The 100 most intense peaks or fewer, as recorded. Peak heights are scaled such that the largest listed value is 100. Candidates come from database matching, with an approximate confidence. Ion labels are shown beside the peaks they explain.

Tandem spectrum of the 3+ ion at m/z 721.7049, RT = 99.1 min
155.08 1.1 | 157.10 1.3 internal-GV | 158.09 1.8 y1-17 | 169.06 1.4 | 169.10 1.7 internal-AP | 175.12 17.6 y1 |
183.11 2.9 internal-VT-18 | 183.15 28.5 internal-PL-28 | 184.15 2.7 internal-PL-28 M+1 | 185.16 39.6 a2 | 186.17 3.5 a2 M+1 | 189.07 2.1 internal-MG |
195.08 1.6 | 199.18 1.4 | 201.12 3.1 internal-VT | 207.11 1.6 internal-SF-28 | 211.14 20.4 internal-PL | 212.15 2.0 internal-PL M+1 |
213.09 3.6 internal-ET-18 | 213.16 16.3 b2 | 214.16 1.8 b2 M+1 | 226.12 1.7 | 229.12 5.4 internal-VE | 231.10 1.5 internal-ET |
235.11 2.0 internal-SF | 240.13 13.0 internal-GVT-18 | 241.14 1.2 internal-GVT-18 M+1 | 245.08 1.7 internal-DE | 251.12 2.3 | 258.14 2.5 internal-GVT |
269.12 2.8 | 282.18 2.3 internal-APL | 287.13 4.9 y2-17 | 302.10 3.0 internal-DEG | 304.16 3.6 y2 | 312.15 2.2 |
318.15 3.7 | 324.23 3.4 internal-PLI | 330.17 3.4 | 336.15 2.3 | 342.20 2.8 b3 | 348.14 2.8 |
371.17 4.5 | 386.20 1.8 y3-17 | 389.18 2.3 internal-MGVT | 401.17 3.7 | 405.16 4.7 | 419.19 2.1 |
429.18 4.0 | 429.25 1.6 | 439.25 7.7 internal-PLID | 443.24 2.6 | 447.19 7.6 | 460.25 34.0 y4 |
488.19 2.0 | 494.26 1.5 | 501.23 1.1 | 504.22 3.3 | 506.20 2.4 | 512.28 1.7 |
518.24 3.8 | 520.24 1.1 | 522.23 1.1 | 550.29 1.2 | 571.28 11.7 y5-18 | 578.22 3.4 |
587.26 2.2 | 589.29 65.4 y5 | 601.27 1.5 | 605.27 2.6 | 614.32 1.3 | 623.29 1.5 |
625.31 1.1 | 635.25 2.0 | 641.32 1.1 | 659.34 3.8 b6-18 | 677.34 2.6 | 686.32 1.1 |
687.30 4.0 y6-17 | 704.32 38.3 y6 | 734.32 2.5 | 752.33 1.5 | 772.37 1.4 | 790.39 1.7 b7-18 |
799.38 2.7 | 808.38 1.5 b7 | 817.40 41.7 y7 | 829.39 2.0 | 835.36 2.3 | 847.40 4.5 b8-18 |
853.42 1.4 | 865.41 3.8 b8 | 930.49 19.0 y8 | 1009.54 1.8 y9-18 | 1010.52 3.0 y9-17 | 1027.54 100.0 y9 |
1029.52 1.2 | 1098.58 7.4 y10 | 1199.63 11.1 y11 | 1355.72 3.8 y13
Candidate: IVETSFMGVTAPLIDEGVER
How sure: 0.99
Alternative assignments: none
Elemental formula: C95H155N23O32S | Theoretical neutral mass: 2162.0929 Da | Cleavages seen: 14 of 19 | Order taken from the database: I1-V2, T4-M7, G17-V18

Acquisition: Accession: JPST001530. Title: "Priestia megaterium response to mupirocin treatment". Organism: Priestia megaterium NBRC 15308 = ATCC 14581. Conditions of this sample: strain: NBRC 15308 (ATCC 14581). The protease here was trypsin. Instrument used: Q Exactive.